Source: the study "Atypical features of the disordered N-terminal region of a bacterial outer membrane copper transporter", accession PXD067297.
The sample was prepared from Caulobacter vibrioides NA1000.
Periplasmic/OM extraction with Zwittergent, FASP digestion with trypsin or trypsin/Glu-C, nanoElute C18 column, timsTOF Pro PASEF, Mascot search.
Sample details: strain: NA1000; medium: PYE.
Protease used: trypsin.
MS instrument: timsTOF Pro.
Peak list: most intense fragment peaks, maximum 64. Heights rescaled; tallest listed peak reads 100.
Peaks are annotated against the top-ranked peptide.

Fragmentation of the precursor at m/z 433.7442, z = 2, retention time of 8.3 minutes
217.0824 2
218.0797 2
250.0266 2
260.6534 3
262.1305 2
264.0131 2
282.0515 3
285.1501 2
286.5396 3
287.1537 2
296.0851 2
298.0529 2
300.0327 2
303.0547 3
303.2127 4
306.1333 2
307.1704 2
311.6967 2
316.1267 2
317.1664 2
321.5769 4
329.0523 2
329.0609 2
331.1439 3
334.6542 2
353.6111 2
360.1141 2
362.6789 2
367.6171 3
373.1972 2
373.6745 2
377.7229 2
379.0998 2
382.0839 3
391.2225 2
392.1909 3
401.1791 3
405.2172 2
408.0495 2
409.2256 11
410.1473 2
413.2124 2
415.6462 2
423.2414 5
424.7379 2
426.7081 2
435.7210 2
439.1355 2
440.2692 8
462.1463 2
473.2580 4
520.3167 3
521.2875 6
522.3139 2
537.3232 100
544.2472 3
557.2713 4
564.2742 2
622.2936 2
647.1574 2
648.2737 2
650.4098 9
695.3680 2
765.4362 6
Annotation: 303.21 -> y2; 440.27 -> y3; 537.32 -> y4; 650.41 -> y5; 765.44 -> y6; 217.08 -> b2; 564.27 -> b5; 423.24 -> y3-NH3; 260.65 -> y4-NH3(2+); 424.74 -> p-H2O(2+)
Peptide candidates:
* TDIPHRK | 98%
PTMs: none | Formula: C37H63N13O11 | Share of listed intensity explained: 51% | Backbone bonds with an ion: 5 of 6 | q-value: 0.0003 | Source protein: Protein FlbE (flbE, Q04953) | Organism: Caulobacter vibrioides | Order not fixed by the main ion series: R6-K7